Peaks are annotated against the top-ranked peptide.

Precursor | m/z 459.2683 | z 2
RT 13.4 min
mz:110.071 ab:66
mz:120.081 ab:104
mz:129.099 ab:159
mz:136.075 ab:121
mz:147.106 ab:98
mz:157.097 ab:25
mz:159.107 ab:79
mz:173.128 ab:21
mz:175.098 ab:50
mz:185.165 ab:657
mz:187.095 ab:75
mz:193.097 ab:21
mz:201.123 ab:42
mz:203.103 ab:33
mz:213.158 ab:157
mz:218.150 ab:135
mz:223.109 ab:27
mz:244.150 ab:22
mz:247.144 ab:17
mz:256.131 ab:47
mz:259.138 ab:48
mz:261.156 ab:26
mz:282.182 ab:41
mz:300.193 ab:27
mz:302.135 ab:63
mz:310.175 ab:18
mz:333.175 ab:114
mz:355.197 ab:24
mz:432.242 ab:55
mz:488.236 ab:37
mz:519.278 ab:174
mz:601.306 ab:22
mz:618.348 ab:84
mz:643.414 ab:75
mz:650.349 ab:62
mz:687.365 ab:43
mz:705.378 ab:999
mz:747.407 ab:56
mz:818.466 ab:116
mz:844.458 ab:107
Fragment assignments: [(218.150, "y2"), (333.175, "y3"), (432.242, "y4"), (519.278, "y5"), (618.348, "y6"), (705.378, "y7"), (818.466, "y8"), (213.158, "b2"), (300.193, "b3"), (201.123, "y2-NH3"), (687.365, "y7-H2O"), (282.182, "b3-H2O"), (185.165, "a2"), (302.135, "SVD internal")]
Rank 1: VISVSVDAK
Certainty: almost certain
Modifications: none
Share of listed intensity explained: 65%
Cleavages seen: 7 of 8
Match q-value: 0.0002
Observed mass: 916.522 Da
Peptide ends: one end was not made by the enzyme

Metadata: Peptides were produced with trypsin as the protease.